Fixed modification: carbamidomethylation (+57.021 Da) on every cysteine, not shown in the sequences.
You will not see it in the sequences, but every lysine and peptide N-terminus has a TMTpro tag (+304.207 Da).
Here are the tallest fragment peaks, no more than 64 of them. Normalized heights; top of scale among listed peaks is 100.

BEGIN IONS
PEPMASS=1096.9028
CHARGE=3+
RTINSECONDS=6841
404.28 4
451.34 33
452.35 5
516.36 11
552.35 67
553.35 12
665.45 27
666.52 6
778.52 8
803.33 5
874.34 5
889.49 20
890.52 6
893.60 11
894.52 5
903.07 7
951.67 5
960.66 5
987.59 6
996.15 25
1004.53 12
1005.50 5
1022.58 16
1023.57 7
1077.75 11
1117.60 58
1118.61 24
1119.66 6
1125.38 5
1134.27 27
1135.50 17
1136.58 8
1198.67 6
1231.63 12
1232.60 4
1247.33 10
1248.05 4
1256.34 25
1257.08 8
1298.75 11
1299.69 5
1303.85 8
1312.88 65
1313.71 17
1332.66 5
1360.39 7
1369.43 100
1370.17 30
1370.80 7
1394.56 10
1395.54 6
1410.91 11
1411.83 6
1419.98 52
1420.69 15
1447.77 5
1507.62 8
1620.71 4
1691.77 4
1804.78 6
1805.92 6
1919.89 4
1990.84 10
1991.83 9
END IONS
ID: VQEDIDINTDDELDAYIEDLITK
Certainty: 0.99
Modified residues: only the fixed ones
Theoretical neutral mass: 3287.6794 Da
Precursor mass error: +2.2 ppm
Bond coverage: 18 of 22
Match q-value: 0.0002
From protein: ATPase MORC2 (MORC2, Q9Y6X9)
Observed mass: 3287.687 Da
Residues the ladder does not order: Q2-D4, D11-E12, Y16-I17
Identified fragments: 404.28 b1, 451.34 y1, 452.35 y1 iso1, 552.35 y2, 553.35 y2 iso1, 665.45 y3, 666.52 y3 iso1, 778.52 y4, 889.49 b5, 890.52 b5 iso1, 893.60 y5, 894.52 y5 iso1, 903.07 b13++, 951.67 b14-H2O++, 960.66 b14++, 996.15 b15++, 1004.53 b6, 1005.50 b6 iso1, 1022.58 y6, 1023.57 y6 iso1, 1077.75 b16++ or y16-H2O++, 1117.60 b7, 1134.27 b17++ or y17-H2O++, 1198.67 b18++, 1231.63 b8, 1232.60 b8 iso1, 1247.33 b19-H2O++, 1256.34 b19++, 1257.08 y19++, 1298.75 y8, 1299.69 y8 iso1, 1303.85 b20-H2O++, 1312.88 b20++, 1332.66 b9, 1360.39 b21-H2O++, 1369.43 b21++, 1370.17 y21-H2O++, 1410.91 b22-H2O++, 1419.98 b22++, 1447.77 b10, 1691.77 b12, 1804.78 b13, 1805.92 b13 iso1, 1919.89 b14, 1990.84 b15, 1991.83 b15 iso1

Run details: Species: Homo sapiens. Sample conditions: material: retina (macular punch inferior to fovea); mixed in multiplex: post-mortem interval 12 h and 18 h, 7 donors; fraction: high pH fraction 21% acetonitrile. The proteins were cleaved with trypsin. Acquired on Orbitrap Eclipse with CID. Expect fragment mass errors of up to 0.5 m/z.